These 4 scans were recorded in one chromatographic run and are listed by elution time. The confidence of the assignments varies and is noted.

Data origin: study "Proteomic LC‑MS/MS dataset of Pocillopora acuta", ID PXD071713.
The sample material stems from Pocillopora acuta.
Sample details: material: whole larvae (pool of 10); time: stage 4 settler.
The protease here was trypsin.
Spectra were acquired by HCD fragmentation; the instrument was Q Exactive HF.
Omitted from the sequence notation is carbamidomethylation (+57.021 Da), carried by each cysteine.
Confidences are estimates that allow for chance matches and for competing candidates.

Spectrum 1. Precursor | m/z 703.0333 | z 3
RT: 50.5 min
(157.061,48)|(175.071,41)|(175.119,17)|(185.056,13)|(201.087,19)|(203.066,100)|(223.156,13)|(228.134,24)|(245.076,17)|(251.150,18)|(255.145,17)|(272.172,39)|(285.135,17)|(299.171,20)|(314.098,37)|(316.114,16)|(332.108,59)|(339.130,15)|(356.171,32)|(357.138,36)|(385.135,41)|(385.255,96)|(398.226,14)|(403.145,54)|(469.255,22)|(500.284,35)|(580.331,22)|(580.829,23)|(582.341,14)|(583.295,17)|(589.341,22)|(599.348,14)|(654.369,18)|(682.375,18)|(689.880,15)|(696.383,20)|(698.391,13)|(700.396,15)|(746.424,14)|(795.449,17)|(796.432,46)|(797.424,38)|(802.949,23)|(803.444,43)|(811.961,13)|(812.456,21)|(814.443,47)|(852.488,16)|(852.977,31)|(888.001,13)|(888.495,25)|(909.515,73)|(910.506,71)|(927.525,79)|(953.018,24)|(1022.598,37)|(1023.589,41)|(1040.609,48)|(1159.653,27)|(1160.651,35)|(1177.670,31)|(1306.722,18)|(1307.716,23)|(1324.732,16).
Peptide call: SDEAVN(-nh3)LAFHILNTVDIPR
Estimated probability: 0.50
Fragment assignments: 203.066 (b2), 385.255 (y3), 927.525 (y8), 909.515 (y8-H2O), 910.506 (y8-NH3), 332.108 (b3), 403.145 (b4), 1040.609 (y9), 814.443 (y7), 796.432 (y7-H2O), 803.444 (y14++), 175.071 (a2), 1023.589 (y9-NH3), 385.135 (b4-H2O), 272.172 (y2), 314.098 (b3-H2O), 1022.598 (y9-H2O), 500.284 (y4), 1160.651 (y10-NH3), 356.171 (internal-AFH), 1177.670 (y10), 852.977 (y15++), 1159.653 (y10-H2O), 888.495 (y16++), 228.134 (internal-LN), 953.018 (y17++), 580.829 (y10-NH3++), 1307.716 (y11-NH3), 580.331 (y10-H2O++), 589.341 (y10++), 469.255 (internal-LAFH), 201.087 (internal-EA), 1306.722 (y11-H2O), 251.150 (internal-HI), 285.135 (internal-FH), 175.119 (y1), 245.076 (internal-DE), 255.145 (y2-NH3), 1324.732 (y11), 316.114 (internal-DEA), 700.396 (y6), 689.880 (y12-NH3++), 599.348 (y5), 746.424 (y13-NH3++), 185.056 (b2-H2O), 223.156 (internal-HI-CO), 698.391 (y12++)

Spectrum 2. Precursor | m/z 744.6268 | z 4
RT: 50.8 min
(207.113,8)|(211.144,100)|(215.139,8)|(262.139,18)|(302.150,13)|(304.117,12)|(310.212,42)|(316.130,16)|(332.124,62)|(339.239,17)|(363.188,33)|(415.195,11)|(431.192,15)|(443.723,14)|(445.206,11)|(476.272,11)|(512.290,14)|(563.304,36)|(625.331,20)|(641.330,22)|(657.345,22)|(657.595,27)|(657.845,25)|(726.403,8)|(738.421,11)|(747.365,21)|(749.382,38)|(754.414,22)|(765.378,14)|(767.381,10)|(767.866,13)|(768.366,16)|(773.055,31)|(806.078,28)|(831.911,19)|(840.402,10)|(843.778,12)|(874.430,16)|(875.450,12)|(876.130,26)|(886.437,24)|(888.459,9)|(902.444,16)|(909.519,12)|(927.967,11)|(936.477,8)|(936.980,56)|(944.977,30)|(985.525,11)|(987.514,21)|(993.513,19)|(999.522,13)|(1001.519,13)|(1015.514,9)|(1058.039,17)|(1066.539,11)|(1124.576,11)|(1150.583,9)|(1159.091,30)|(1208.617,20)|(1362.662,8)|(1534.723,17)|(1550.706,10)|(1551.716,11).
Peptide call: DSFPLVW(ox)ELPLKGDSFELHWSITDK
Estimated probability: 0.65
Could also be: DSFPLVWELP(ox)LKGDSFELHWSITDK, 0.10
The doubt is over which residue is modified.
Fragment assignments, taking the likeliest candidate: 211.144 (internal-PL), 332.124 (b3-H2O), 936.980 (y16++), 310.212 (internal-PLV), 749.382 (y6), 563.304 (y5), 363.188 (y3), 773.055 (y19+++), 1159.091 (y19++), 806.078 (y20+++), 657.595 (y22++++ M+1), 876.130 (y22+++), 657.845 (y22++++ M+2), 886.437 (y7), 641.330 (b6-H2O), 754.414 (internal-PLVW(ox)EL), 657.345 (y22++++), 1208.617 (y20++), 831.911 (y14++), 993.513 (y17++), 262.139 (y2), 339.239 (internal-PLK), 1534.723 (y13), 1058.039 (y18++), 768.366 (y13++ M+1), 431.192 (internal-VW(ox)E), 443.723 (y7++), 512.290 (internal-PLVW(ox)), 302.150 (internal-VW(ox)), 767.866 (y13++), 999.522 (y8), 843.778 (y21+++), 927.967 (y16-H2O++), 445.206 (internal-W(ox)EL), 476.272 (y4), 1150.583 (y19-NH3++), 888.459 (y15++), 215.139 (internal-IT), 1362.662 (y11)

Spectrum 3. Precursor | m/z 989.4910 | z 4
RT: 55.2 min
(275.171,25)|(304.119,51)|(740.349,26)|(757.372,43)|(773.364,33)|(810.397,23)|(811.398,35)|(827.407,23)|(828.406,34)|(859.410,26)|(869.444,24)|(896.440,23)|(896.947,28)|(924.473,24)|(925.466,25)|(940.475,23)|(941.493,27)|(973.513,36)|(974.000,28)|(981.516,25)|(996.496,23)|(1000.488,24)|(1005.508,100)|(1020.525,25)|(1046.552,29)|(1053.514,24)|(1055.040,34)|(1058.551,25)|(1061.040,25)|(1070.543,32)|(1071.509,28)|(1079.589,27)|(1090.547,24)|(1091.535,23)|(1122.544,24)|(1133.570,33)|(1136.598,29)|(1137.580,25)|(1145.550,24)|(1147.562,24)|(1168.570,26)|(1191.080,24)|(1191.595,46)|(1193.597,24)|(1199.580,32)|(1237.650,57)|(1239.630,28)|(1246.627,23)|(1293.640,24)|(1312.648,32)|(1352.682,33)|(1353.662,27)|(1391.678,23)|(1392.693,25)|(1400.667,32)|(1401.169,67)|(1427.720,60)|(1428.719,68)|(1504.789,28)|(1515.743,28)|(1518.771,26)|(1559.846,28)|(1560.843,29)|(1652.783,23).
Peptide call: ADTLENLALEEIDQSNSVPFIHYDPDTLM(ox)IYLAGK isolated at M+3
Estimated probability: 0.80
Fragment assignments: 1005.508 (y17++), 1237.650 (y11), 757.372 (b7), 811.398 (b8-H2O M+1), 1055.040 (y18++), 828.406 (b8), 1352.682 (y12), 773.364 (internal-PFIHYD), 1070.543 (b10), 1199.580 (b11), 1312.648 (b12), 1515.743 (y13), 941.493 (b9), 740.349 (b7-NH3), 275.171 (y3), 924.473 (b9-NH3), 1053.514 (b10-NH3), 1652.783 (y14), 996.496 (y17-H2O++), 810.397 (b8-H2O)

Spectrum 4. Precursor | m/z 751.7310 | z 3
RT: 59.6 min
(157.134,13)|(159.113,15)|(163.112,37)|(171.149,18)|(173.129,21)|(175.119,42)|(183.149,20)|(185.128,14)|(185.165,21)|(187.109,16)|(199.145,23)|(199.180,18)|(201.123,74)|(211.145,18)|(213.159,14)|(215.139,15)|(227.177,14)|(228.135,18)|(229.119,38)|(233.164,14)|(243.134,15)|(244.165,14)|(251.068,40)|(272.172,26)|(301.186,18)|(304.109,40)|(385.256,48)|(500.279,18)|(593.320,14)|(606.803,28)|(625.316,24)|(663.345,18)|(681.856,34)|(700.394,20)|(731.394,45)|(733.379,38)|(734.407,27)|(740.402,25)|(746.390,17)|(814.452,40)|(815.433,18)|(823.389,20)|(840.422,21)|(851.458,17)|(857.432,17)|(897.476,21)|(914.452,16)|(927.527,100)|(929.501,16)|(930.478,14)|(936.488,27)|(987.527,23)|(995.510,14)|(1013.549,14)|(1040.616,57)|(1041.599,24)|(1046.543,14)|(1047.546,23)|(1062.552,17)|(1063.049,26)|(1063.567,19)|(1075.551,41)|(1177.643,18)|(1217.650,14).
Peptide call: KSDEAVNLAFHILNTVDIPR isolated at M+1
Estimated probability: 0.85
Fragment assignments: 927.527 (y8), 1040.616 (y9), 385.256 (y3), 175.119 (y1), 1075.551 (b10), 814.452 (y7), 606.803 (b11++), 272.172 (y2), 1063.049 (y19++ M+1), 1047.546 (a10), 840.422 (b8-NH3), 700.394 (y6), 500.279 (y4), 663.345 (b12++), 857.432 (b8), 1062.552 (y19++)